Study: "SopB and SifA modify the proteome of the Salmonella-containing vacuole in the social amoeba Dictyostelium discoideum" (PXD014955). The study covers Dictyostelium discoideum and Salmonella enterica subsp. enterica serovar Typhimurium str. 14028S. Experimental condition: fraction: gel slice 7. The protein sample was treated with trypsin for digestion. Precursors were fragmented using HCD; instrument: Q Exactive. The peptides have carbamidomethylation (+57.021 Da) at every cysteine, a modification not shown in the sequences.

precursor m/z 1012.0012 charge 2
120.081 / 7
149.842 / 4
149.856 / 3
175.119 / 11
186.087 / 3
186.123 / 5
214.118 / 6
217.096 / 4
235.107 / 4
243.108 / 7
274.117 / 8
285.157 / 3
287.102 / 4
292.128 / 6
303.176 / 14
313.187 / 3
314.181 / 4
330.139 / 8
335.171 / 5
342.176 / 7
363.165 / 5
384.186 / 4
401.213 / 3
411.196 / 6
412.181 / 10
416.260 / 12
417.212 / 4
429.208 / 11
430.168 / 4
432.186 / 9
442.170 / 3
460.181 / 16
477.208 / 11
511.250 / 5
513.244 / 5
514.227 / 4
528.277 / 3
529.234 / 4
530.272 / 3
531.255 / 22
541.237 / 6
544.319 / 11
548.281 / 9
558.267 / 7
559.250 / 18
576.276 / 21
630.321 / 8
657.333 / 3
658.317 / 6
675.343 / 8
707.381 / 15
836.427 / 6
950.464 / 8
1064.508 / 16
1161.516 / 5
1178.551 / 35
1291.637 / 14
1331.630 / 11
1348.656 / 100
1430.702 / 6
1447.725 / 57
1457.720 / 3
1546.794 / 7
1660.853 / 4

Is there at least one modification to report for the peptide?
No, none.

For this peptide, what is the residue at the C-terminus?
R = arginine.

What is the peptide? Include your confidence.
FSGANVVGLNNNEYQIQR
How sure: almost certain

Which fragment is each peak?
ion	m/z
imm(F)	120.08
y1	175.12
int AN	186.09
int NV-CO	186.12
int NV	214.12
b2-H2O	217.10
b2	235.11
int GAN	243.11
b3-H2O	274.12
int ANV	285.16
b3	292.13
y2	303.18
int NVV	313.19
int SGAN	330.14
a4	335.17
int LNN	342.18
b4	363.17
y3	416.26
b5-NH3	460.18
b5	477.21
y4	544.32
a6	548.28
b6-H2O	558.27
b6-NH3	559.25
b6	576.28
b7-H2O	657.33
b7-NH3	658.32
b7	675.34
y5	707.38
y6	836.43
y7	950.46
y8	1064.51
y9-NH3	1161.52
y9	1178.55
y10	1291.64
y11-NH3	1331.63
y11	1348.66
y12-NH3	1430.70
y12	1447.73
y13	1546.79

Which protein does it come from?
Probable cycloartenol-C-24-methyltransferase 1 (smt1, Q54I98, Dictyostelium discoideum), residues 132 to 149.

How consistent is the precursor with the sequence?
Using the theoretical m/z of 1012.0032, one obtains an error of -2.0 ppm.

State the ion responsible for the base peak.
The ion observed at m/z 1348.656 is y11. It represents the last 11 residues (GLNNNEYQIQR), charge 1+.